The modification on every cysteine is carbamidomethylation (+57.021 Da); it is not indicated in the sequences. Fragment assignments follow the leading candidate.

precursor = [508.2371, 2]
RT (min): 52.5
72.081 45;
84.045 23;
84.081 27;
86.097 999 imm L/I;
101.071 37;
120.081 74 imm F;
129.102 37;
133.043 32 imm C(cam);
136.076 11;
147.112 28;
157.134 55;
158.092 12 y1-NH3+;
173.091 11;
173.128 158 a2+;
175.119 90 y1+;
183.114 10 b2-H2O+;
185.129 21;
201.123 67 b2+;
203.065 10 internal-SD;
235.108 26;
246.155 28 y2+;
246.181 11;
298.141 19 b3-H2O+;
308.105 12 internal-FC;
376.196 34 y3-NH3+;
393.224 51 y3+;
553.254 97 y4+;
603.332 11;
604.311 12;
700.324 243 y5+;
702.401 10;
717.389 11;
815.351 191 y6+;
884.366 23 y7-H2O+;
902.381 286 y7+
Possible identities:
- ISDFCFAR | 0.99
Modifications: only the fixed ones; Calculated monoisotopic mass: 1014.4593 Da; Explained intensity: 87%; Backbone bonds with an ion: 7 of 7; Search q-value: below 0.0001; Species: Dreissena polymorpha; Stretches of unproven order: none

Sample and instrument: The sample comes from Dreissena polymorpha. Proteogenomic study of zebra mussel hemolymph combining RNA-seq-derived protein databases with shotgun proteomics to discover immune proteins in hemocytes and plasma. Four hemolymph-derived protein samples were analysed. The digest was prepared with trypsin. Which instrument? Q Exactive.